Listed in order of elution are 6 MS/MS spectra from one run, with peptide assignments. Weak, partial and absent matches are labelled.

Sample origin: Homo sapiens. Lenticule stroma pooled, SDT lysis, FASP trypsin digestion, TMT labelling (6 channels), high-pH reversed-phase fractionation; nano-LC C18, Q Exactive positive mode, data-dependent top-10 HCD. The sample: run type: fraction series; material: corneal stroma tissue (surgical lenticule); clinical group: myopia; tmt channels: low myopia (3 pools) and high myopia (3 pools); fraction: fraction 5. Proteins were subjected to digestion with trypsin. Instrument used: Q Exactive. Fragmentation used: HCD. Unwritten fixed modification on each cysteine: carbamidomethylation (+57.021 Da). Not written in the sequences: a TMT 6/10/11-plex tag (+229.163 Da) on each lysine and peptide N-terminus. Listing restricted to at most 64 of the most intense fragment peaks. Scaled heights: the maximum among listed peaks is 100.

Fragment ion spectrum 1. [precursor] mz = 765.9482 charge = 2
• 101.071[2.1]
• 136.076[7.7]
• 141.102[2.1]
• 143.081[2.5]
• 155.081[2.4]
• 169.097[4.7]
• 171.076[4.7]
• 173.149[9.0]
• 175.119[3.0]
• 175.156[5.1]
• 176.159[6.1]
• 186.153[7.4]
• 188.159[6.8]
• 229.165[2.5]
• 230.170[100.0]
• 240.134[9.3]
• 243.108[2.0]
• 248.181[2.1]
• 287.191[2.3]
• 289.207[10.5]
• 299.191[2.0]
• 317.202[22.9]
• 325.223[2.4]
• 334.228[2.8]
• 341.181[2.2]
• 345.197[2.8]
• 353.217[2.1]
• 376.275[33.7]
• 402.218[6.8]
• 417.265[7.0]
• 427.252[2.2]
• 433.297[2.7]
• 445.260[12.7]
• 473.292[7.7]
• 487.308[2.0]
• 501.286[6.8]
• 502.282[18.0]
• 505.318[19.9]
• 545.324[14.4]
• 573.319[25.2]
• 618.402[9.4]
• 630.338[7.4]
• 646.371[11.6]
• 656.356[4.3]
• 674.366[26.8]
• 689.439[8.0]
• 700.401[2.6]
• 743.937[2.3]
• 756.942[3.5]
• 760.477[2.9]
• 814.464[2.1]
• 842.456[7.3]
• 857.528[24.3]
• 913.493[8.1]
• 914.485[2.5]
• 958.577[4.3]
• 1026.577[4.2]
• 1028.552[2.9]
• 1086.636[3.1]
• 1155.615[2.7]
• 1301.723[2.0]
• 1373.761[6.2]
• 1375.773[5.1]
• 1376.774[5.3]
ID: SQGATPAAIEK
Est. probability: 99%
Could also be: none close
Calculated monoisotopic mass: 1529.8819 Da
Error: -0.0 ppm
Cleavage: one end was not made by the enzyme
Interpreted peaks:
• 101.071[2.1] = imm Q
• 136.076[7.7] = none
• 141.102[2.1] = int(PA-CO)
• 143.081[2.5] = int(AA)
• 155.081[2.4] = none
• 169.097[4.7] = int(PA)
• 171.076[4.7] = none
• 173.149[9.0] = none
• 175.119[3.0] = none
• 175.156[5.1] = none
• 176.159[6.1] = none
• 186.153[7.4] = none
• 188.159[6.8] = none
• 229.165[2.5] = none
• 230.170[100.0] = intact tag
• 240.134[9.3] = int(PAA)
• 243.108[2.0] = none
• 248.181[2.1] = none
• 287.191[2.3] = none
• 289.207[10.5] = a1
• 299.191[2.0] = none
• 317.202[22.9] = b1
• 325.223[2.4] = none
• 334.228[2.8] = none
• 341.181[2.2] = int(ATPA)
• 345.197[2.8] = none
• 353.217[2.1] = int(PAAI)
• 376.275[33.7] = y1
• 402.218[6.8] = none
• 417.265[7.0] = a2
• 427.252[2.2] = b2-H2O
• 433.297[2.7] = none
• 445.260[12.7] = b2
• 473.292[7.7] = none
• 487.308[2.0] = y2-H2O
• 501.286[6.8] = none
• 502.282[18.0] = b3
• 505.318[19.9] = y2
• 545.324[14.4] = a4
• 573.319[25.2] = b4
• 618.402[9.4] = y3
• 630.338[7.4] = none
• 646.371[11.6] = a5
• 656.356[4.3] = b5-H2O
• 674.366[26.8] = b5
• 689.439[8.0] = y4
• 700.401[2.6] = none
• 743.937[2.3] = none
• 756.942[3.5] = p-H2O 2+
• 760.477[2.9] = y5
• 814.464[2.1] = a7
• 842.456[7.3] = b7
• 857.528[24.3] = y6
• 913.493[8.1] = b8
• 914.485[2.5] = none
• 958.577[4.3] = y7
• 1026.577[4.2] = b9
• 1028.552[2.9] = none
• 1086.636[3.1] = y9
• 1155.615[2.7] = b10
• 1301.723[2.0] = none
• 1373.761[6.2] = none
• 1375.773[5.1] = none
• 1376.774[5.3] = none

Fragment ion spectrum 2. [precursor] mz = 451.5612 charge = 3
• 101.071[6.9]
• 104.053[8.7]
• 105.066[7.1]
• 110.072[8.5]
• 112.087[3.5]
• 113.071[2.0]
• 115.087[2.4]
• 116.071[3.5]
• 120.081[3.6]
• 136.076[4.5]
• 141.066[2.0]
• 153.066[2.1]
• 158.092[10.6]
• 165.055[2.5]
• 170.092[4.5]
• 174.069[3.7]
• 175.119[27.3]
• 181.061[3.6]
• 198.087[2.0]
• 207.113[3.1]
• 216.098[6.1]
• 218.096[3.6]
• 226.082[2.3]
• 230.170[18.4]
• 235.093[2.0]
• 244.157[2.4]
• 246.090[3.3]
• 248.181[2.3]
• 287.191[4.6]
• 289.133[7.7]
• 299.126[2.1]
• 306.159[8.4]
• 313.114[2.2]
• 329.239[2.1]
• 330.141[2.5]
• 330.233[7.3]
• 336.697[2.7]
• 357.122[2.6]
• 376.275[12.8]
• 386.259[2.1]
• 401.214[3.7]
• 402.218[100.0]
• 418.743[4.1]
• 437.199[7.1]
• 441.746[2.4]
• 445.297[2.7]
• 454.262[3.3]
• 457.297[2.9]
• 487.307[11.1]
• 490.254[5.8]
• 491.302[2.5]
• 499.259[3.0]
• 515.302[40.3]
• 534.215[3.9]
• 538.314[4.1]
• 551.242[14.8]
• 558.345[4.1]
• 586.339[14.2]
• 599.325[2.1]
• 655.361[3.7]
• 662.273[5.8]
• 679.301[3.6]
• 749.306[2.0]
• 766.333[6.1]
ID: GDIASQNMMR selected as M+1
Est. probability: 99%
Could also be: none close
Calculated monoisotopic mass: 1350.6587 Da
Interpreted peaks:
• 101.071[6.9] = imm Q
• 104.053[8.7] = imm M
• 105.066[7.1] = none
• 110.072[8.5] = none
• 112.087[3.5] = imm R-NH3
• 113.071[2.0] = none
• 115.087[2.4] = none
• 116.071[3.5] = none
• 120.081[3.6] = none
• 136.076[4.5] = none
• 141.066[2.0] = none
• 153.066[2.1] = none
• 158.092[10.6] = y1-NH3
• 165.055[2.5] = none
• 170.092[4.5] = none
• 174.069[3.7] = none
• 175.119[27.3] = y1
• 181.061[3.6] = none
• 198.087[2.0] = int(SQ-H2O)
• 207.113[3.1] = none
• 216.098[6.1] = int(SQ)
• 218.096[3.6] = int(NM-CO)
• 226.082[2.3] = none
• 230.170[18.4] = intact tag
• 235.093[2.0] = none
• 244.157[2.4] = none
• 246.090[3.3] = int(NM)
• 248.181[2.3] = none
• 287.191[4.6] = b1
• 289.133[7.7] = y2-NH3
• 299.126[2.1] = none
• 306.159[8.4] = y2
• 313.114[2.2] = none
• 329.239[2.1] = none
• 330.141[2.5] = int(SQN)
• 330.233[7.3] = none
• 336.697[2.7] = none
• 357.122[2.6] = none
• 376.275[12.8] = none
• 386.259[2.1] = none
• 401.214[3.7] = none
• 402.218[100.0] = b2
• 418.743[4.1] = none
• 437.199[7.1] = y3
• 441.746[2.4] = none
• 445.297[2.7] = none
• 454.262[3.3] = none
• 457.297[2.9] = none
• 487.307[11.1] = a3
• 490.254[5.8] = none
• 491.302[2.5] = none
• 499.259[3.0] = none
• 515.302[40.3] = b3
• 534.215[3.9] = y4-NH3
• 538.314[4.1] = none
• 551.242[14.8] = y4
• 558.345[4.1] = a4
• 586.339[14.2] = b4
• 599.325[2.1] = none
• 655.361[3.7] = b5-H2O
• 662.273[5.8] = y5-NH3
• 679.301[3.6] = y5
• 749.306[2.0] = y6-NH3
• 766.333[6.1] = y6

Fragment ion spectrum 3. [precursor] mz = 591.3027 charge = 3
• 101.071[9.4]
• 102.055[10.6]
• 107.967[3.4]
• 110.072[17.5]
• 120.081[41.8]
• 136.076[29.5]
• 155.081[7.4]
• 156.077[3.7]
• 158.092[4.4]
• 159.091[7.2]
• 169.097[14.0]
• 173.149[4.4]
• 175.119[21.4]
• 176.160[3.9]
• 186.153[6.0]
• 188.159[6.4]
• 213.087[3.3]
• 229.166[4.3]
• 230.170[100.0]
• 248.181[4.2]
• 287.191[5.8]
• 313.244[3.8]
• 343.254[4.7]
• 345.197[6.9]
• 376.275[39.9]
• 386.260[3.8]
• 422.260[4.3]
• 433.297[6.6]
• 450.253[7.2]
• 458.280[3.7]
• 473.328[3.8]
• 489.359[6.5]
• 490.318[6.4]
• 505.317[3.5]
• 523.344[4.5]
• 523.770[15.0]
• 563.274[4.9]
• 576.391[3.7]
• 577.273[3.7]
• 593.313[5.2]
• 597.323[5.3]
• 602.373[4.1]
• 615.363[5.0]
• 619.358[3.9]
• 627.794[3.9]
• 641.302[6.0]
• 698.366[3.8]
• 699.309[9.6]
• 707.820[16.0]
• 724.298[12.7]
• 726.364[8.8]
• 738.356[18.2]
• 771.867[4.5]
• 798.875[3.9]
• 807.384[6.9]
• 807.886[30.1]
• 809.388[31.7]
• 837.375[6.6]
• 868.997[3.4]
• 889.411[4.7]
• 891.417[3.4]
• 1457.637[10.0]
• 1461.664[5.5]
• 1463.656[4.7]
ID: GYFEYIEENK and a sodium ion in place of a proton (+21.982 Da), position not fixed by the fragments
Est. probability: 90%
Could also be: none close
Interpreted peaks:
• 101.071[9.4] = none
• 102.055[10.6] = imm E
• 107.967[3.4] = none
• 110.072[17.5] = none
• 120.081[41.8] = imm F
• 136.076[29.5] = imm Y
• 155.081[7.4] = none
• 156.077[3.7] = none
• 158.092[4.4] = none
• 159.091[7.2] = none
• 169.097[14.0] = none
• 173.149[4.4] = none
• 175.119[21.4] = none
• 176.160[3.9] = none
• 186.153[6.0] = none
• 188.159[6.4] = none
• 213.087[3.3] = none
• 229.166[4.3] = none
• 230.170[100.0] = intact tag
• 248.181[4.2] = none
• 287.191[5.8] = b1
• 313.244[3.8] = none
• 343.254[4.7] = none
• 345.197[6.9] = none
• 376.275[39.9] = y1
• 386.260[3.8] = none
• 422.260[4.3] = a2
• 433.297[6.6] = none
• 450.253[7.2] = b2
• 458.280[3.7] = none
• 473.328[3.8] = none
• 489.359[6.5] = none
• 490.318[6.4] = y2
• 505.317[3.5] = none
• 523.344[4.5] = none
• 523.770[15.0] = y6 2+
• 563.274[4.9] = none
• 576.391[3.7] = none
• 577.273[3.7] = none
• 593.313[5.2] = none
• 597.323[5.3] = b3
• 602.373[4.1] = none
• 615.363[5.0] = none
• 619.358[3.9] = y3
• 627.794[3.9] = none
• 641.302[6.0] = none
• 698.366[3.8] = a4
• 699.309[9.6] = none
• 707.820[16.0] = none
• 724.298[12.7] = none
• 726.364[8.8] = b4
• 738.356[18.2] = none
• 771.867[4.5] = none
• 798.875[3.9] = none
• 807.384[6.9] = none
• 807.886[30.1] = none
• 809.388[31.7] = none
• 837.375[6.6] = none
• 868.997[3.4] = none
• 889.411[4.7] = none
• 891.417[3.4] = none
• 1457.637[10.0] = none
• 1461.664[5.5] = none
• 1463.656[4.7] = none

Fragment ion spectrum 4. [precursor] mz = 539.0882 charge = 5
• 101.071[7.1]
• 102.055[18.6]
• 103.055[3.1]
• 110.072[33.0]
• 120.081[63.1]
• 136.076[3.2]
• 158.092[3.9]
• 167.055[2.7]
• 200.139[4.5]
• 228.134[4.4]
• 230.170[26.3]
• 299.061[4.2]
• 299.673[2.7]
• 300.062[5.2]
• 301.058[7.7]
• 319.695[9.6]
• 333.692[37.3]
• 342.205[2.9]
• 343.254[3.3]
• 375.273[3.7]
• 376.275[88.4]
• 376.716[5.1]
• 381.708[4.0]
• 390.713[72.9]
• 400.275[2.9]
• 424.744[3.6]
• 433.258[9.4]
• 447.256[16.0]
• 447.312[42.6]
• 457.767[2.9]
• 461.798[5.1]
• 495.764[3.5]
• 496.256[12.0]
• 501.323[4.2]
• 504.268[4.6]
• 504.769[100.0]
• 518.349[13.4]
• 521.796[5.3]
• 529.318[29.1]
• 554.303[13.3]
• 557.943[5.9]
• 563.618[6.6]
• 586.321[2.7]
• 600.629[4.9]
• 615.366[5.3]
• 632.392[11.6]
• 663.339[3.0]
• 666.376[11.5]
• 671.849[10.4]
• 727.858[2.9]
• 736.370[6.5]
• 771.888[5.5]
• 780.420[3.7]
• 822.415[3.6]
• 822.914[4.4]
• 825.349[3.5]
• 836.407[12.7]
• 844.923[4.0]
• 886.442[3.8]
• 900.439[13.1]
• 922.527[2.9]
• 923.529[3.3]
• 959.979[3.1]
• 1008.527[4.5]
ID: LGEHNIDVLEGNEQFINAAK, carrying a sodium ion in place of a proton (+21.982 Da) at an undetermined site
Est. probability: 90%
Could also be: none close
Interpreted peaks:
• 101.071[7.1] = imm Q
• 102.055[18.6] = imm E
• 103.055[3.1] = none
• 110.072[33.0] = imm H
• 120.081[63.1] = imm F
• 136.076[3.2] = none
• 158.092[3.9] = none
• 167.055[2.7] = none
• 200.139[4.5] = int(NI-CO)
• 228.134[4.4] = int(NI)
• 230.170[26.3] = intact tag
• 299.061[4.2] = none
• 299.673[2.7] = none
• 300.062[5.2] = none
• 301.058[7.7] = none
• 319.695[9.6] = none
• 333.692[37.3] = b4 2+
• 342.205[2.9] = none
• 343.254[3.3] = b1
• 375.273[3.7] = none
• 376.275[88.4] = y1
• 376.716[5.1] = none
• 381.708[4.0] = b5-H2O 2+
• 390.713[72.9] = b5 2+
• 400.275[2.9] = b2
• 424.744[3.6] = none
• 433.258[9.4] = none
• 447.256[16.0] = b6 2+
• 447.312[42.6] = y2
• 457.767[2.9] = none
• 461.798[5.1] = none
• 495.764[3.5] = b7-H2O 2+
• 496.256[12.0] = b7-NH3 2+
• 501.323[4.2] = a3
• 504.268[4.6] = none
• 504.769[100.0] = b7 2+
• 518.349[13.4] = y3
• 521.796[5.3] = none
• 529.318[29.1] = b3
• 554.303[13.3] = b8 2+
• 557.943[5.9] = none
• 563.618[6.6] = none
• 586.321[2.7] = y8 2+
• 600.629[4.9] = none
• 615.366[5.3] = y4-NH3
• 632.392[11.6] = y4
• 663.339[3.0] = y10-NH3 2+
• 666.376[11.5] = b4
• 671.849[10.4] = y10 2+
• 727.858[2.9] = y11-NH3 2+
• 736.370[6.5] = y11 2+
• 771.888[5.5] = none
• 780.420[3.7] = b5
• 822.415[3.6] = none
• 822.914[4.4] = none
• 825.349[3.5] = none
• 836.407[12.7] = b13 2+
• 844.923[4.0] = none
• 886.442[3.8] = none
• 900.439[13.1] = b14 2+
• 922.527[2.9] = none
• 923.529[3.3] = none
• 959.979[3.1] = none
• 1008.527[4.5] = b7

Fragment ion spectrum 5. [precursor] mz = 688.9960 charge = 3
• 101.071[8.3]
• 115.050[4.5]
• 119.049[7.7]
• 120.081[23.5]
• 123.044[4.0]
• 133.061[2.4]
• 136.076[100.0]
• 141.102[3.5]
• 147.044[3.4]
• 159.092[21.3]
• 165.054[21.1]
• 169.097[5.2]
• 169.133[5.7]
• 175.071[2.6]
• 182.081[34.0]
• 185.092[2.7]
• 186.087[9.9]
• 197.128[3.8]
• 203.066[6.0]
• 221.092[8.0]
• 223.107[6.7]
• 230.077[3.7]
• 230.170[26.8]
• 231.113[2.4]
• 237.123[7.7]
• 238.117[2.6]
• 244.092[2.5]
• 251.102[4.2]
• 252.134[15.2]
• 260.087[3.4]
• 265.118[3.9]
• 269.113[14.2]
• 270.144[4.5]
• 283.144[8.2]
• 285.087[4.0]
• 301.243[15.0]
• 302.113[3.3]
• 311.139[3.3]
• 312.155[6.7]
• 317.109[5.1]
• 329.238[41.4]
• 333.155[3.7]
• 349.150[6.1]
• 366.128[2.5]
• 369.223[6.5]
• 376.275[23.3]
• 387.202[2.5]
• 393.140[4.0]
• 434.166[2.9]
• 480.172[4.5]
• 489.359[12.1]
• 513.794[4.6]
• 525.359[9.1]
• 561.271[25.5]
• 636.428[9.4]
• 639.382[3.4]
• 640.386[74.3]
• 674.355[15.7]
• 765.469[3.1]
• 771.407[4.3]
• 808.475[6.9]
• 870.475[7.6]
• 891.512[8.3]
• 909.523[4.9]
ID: VPVDPATYGQFYGGDSY
Est. probability: 90%
Could also be: none close
Calculated monoisotopic mass: 2063.9679 Da
Error: -0.8 ppm
Cleavage: one end was not made by the enzyme
Interpreted peaks:
• 101.071[8.3] = imm Q
• 115.050[4.5] = int(GG)
• 119.049[7.7] = none
• 120.081[23.5] = imm F
• 123.044[4.0] = none
• 133.061[2.4] = none
• 136.076[100.0] = imm Y
• 141.102[3.5] = int(PA-CO)
• 147.044[3.4] = none
• 159.092[21.3] = none
• 165.054[21.1] = none
• 169.097[5.2] = int(PA)
• 169.133[5.7] = int(PV-CO)
• 175.071[2.6] = int(DS-CO)
• 182.081[34.0] = y1
• 185.092[2.7] = none
• 186.087[9.9] = int(GQ)
• 197.128[3.8] = int(PV)
• 203.066[6.0] = int(DS)
• 221.092[8.0] = int(YG)
• 223.107[6.7] = none
• 230.077[3.7] = int(GGD)
• 230.170[26.8] = intact tag
• 231.113[2.4] = none
• 237.123[7.7] = int(TY-CO)
• 238.117[2.6] = none
• 244.092[2.5] = none
• 251.102[4.2] = y2-H2O
• 252.134[15.2] = int(PAT-H2O)
• 260.087[3.4] = int(GDS)
• 265.118[3.9] = int(TY)
• 269.113[14.2] = y2
• 270.144[4.5] = int(PAT)
• 283.144[8.2] = int(FY-CO)
• 285.087[4.0] = none
• 301.243[15.0] = a1
• 302.113[3.3] = none
• 311.139[3.3] = int(FY)
• 312.155[6.7] = int(PVD)
• 317.109[5.1] = int(GGDS)
• 329.238[41.4] = b1
• 333.155[3.7] = int(GQF)
• 349.150[6.1] = int(YGQ)
• 366.128[2.5] = y3-H2O
• 369.223[6.5] = none
• 376.275[23.3] = none
• 387.202[2.5] = none
• 393.140[4.0] = int(YGGD)
• 434.166[2.9] = none
• 480.172[4.5] = y5-H2O
• 489.359[12.1] = none
• 513.794[4.6] = none
• 525.359[9.1] = b3
• 561.271[25.5] = none
• 636.428[9.4] = none
• 639.382[3.4] = none
• 640.386[74.3] = b4
• 674.355[15.7] = none
• 765.469[3.1] = none
• 771.407[4.3] = none
• 808.475[6.9] = b6
• 870.475[7.6] = none
• 891.512[8.3] = b7-H2O
• 909.523[4.9] = b7

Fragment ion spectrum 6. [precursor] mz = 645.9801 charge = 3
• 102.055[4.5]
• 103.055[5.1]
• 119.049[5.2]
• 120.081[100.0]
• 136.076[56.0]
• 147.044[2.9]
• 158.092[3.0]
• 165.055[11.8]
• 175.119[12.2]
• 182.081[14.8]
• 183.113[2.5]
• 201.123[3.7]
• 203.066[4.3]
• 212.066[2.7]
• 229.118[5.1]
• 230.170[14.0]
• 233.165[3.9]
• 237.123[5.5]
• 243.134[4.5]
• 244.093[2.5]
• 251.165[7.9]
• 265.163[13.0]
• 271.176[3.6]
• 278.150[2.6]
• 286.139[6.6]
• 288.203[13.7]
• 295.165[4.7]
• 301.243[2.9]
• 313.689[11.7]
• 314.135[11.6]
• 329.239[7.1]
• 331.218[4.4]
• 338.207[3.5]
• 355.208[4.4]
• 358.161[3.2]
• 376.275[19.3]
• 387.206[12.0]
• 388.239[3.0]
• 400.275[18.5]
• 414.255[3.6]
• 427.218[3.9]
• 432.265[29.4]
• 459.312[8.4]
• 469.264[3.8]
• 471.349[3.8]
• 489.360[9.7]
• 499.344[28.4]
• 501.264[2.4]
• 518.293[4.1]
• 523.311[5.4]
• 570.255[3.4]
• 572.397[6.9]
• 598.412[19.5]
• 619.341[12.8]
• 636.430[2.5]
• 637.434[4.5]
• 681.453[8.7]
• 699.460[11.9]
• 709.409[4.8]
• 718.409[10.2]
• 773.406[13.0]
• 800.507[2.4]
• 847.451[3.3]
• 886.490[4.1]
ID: TTPPM(+15.99)LDSDGSFFLY
Est. probability: 80%
Could also be: TTPP(+15.99)MLDSDGSFFLY, probability 5%
These differ only in where the modification sits.
Interpreted peaks under the best match:
• 102.055[4.5] = none
• 103.055[5.1] = none
• 119.049[5.2] = none
• 120.081[100.0] = imm F
• 136.076[56.0] = imm Y
• 147.044[2.9] = none
• 158.092[3.0] = none
• 165.055[11.8] = none
• 175.119[12.2] = none
• 182.081[14.8] = y1
• 183.113[2.5] = none
• 201.123[3.7] = none
• 203.066[4.3] = none
• 212.066[2.7] = none
• 229.118[5.1] = none
• 230.170[14.0] = intact tag
• 233.165[3.9] = none
• 237.123[5.5] = none
• 243.134[4.5] = none
• 244.093[2.5] = none
• 251.165[7.9] = none
• 265.163[13.0] = none
• 271.176[3.6] = none
• 278.150[2.6] = none
• 286.139[6.6] = none
• 288.203[13.7] = none
• 295.165[4.7] = y2
• 301.243[2.9] = none
• 313.689[11.7] = none
• 314.135[11.6] = none
• 329.239[7.1] = none
• 331.218[4.4] = b1
• 338.207[3.5] = none
• 355.208[4.4] = none
• 358.161[3.2] = none
• 376.275[19.3] = none
• 387.206[12.0] = none
• 388.239[3.0] = none
• 400.275[18.5] = none
• 414.255[3.6] = b2-H2O
• 427.218[3.9] = none
• 432.265[29.4] = b2
• 459.312[8.4] = none
• 469.264[3.8] = none
• 471.349[3.8] = none
• 489.360[9.7] = none
• 499.344[28.4] = none
• 501.264[2.4] = none
• 518.293[4.1] = none
• 523.311[5.4] = none
• 570.255[3.4] = int(PPM(+15.99)LD)
• 572.397[6.9] = none
• 598.412[19.5] = none
• 619.341[12.8] = none
• 636.430[2.5] = none
• 637.434[4.5] = none
• 681.453[8.7] = none
• 699.460[11.9] = none
• 709.409[4.8] = b5-CH4SO
• 718.409[10.2] = none
• 773.406[13.0] = b5
• 800.507[2.4] = none
• 847.451[3.3] = none
• 886.490[4.1] = b6